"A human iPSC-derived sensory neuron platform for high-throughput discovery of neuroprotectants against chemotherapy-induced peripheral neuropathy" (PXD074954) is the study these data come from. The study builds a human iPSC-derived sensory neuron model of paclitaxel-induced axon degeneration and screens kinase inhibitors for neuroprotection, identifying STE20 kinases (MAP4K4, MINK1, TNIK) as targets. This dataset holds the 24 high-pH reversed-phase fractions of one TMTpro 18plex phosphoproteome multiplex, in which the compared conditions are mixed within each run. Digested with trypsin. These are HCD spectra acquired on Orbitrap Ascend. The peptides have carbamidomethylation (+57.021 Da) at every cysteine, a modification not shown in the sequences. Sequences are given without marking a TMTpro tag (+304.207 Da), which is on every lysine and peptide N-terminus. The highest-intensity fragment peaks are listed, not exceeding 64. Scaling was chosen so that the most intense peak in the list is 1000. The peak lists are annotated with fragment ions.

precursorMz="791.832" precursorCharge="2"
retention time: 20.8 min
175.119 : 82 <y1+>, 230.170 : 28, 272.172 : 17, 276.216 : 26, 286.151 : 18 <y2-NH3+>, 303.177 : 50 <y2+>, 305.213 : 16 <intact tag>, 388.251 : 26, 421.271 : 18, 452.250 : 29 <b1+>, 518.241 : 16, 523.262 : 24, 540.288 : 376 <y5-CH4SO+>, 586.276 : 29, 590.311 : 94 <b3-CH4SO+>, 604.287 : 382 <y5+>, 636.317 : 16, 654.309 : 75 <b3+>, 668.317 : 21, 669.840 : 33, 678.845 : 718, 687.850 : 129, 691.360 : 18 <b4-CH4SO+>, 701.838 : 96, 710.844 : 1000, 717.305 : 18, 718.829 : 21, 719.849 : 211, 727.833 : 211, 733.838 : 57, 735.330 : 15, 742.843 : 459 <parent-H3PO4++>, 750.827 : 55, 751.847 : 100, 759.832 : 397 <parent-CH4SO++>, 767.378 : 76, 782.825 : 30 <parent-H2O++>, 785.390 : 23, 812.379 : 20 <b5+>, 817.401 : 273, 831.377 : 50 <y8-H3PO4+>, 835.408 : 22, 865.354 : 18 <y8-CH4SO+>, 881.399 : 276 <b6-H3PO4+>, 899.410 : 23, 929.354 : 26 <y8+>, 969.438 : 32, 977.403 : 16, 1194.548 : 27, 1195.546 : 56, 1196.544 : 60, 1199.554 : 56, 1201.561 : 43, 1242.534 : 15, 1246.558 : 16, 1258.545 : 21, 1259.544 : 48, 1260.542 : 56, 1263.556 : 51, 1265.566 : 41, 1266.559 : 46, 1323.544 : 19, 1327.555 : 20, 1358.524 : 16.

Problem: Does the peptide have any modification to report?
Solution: Yes, it is modified: oxidation on M1, phosphorylation on S6 and oxidation on M9.

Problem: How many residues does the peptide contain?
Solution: A total of 11 residues.

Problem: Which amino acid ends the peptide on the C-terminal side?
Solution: Residue: arginine (R).

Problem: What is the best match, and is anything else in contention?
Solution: M(ox)SDTGS(ph)PGM(ox)QR (firm, 98%)

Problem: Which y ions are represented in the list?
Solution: y1, y2, y5 and y8.

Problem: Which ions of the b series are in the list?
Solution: b1, b3 and b5.

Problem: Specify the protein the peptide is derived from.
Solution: Kinesin-like protein KIF1B (KIF1B, O60333), residues 1449 to 1459.